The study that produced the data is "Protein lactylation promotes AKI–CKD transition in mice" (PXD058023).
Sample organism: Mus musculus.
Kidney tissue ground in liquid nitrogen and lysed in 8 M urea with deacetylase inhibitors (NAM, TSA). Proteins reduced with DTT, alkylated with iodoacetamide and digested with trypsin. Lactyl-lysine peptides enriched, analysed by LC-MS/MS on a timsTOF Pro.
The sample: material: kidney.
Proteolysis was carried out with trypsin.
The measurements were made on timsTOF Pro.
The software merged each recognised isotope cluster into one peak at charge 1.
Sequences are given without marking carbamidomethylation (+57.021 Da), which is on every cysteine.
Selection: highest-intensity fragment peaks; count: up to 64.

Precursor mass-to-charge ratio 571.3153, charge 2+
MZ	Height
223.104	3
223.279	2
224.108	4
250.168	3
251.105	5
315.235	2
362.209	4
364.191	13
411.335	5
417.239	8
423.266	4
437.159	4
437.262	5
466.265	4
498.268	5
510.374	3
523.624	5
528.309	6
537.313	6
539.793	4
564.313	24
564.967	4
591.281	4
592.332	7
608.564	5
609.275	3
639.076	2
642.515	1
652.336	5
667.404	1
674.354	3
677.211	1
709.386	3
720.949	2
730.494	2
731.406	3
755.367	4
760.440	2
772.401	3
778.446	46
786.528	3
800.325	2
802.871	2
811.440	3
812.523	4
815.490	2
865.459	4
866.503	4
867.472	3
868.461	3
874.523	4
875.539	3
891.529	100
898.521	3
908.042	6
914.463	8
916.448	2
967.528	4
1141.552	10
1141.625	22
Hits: {"SYIK[+86.0368]FLER": "very likely, 90%"}
PTMs: hydroxyisobutyrylation on K4 | Theoretical neutral mass: 1140.6179 Da | Share of listed intensity explained: 57% | Bond coverage: 5 of 7 | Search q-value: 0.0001 | Measured neutral mass: 1140.616 Da | Order taken from the database: S1-Y2, L6-E7
Explained peaks: {"a2": 223.104, "b2": 251.105, "internal K[+86.0368]F": 362.209, "b3": 364.191, "y3": 417.239, "y6-H2O(2+)": 437.262, "y4": 564.313, "y5-H2O": 760.440, "y5": 778.446, "y6": 891.529, "b7": 967.528, "precursor": 1141.625}